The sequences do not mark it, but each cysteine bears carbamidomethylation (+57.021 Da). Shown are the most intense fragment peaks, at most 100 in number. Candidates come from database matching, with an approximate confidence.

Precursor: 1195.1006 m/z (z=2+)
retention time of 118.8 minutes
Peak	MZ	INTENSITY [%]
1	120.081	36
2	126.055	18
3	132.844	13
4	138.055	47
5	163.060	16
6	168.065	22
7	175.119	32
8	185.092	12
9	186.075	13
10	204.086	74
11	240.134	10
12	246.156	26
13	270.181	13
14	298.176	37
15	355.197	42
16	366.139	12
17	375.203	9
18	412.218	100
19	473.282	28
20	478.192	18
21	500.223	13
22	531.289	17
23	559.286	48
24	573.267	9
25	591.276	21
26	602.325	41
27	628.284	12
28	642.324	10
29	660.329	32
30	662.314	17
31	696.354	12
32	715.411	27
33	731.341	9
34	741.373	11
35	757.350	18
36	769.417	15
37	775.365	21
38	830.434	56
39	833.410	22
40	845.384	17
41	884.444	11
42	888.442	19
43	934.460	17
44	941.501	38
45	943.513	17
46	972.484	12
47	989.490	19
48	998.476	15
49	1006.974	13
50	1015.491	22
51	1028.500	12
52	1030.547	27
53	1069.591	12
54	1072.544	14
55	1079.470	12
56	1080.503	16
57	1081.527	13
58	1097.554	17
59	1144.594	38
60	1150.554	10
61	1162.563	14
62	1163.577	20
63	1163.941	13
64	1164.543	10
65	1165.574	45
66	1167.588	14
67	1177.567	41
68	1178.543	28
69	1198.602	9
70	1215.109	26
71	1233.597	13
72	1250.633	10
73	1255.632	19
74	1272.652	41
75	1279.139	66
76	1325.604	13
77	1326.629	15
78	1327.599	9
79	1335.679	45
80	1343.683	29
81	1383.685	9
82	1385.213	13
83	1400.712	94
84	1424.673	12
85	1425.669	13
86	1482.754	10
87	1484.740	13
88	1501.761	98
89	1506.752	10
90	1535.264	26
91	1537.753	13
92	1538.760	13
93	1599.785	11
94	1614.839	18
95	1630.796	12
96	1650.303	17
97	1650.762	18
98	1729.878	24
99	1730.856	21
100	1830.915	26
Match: [Acetyl]-AALGGFTDITGAQNSIDIENLAR 99%
Modified residues: acetylation on the N-terminus
Elemental formula: C102H165N29O37
Theoretical neutral mass: 2388.1921 Da
Mass error: -2.3 ppm
Intensity explained: 48%
Cleavages seen: 20 of 22
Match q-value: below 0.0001
Neutral mass: 2388.187 Da
Order not shown by the fragments: A1-A2, N20-L21
Assigned peaks: y1 175.119, y2 246.156, y4 473.282, y5 602.325, y6 715.411, y7 830.434, y8 943.513, y9 1030.547, y10 1144.594, y11 1272.652, y12 1343.683, y13 1400.712, y14 1501.761, y15 1614.839, y16 1729.878, y17 1830.915, b2 185.092, b3 298.176, b4 355.197, b5 412.218, b6 559.286, b7 660.329, b8 775.365, b9 888.442, b10 989.490, y11-NH3 1255.632, y13-NH3 1383.685, y14-NH3 1484.740, b7-H2O 642.324, b8-H2O 757.350, b11-H2O 1028.500, a3 270.181, a6 531.289, internal LGGF 375.203, F immonium 120.081

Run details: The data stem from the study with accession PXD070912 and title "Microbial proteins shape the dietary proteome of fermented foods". Sample conditions: material: tempeh; extract: SDS lysate, S-Trap tryptic peptides. Proteins were cut into peptides with trypsin. Fragmentation: HCD; instrument: Orbitrap Exploris 480.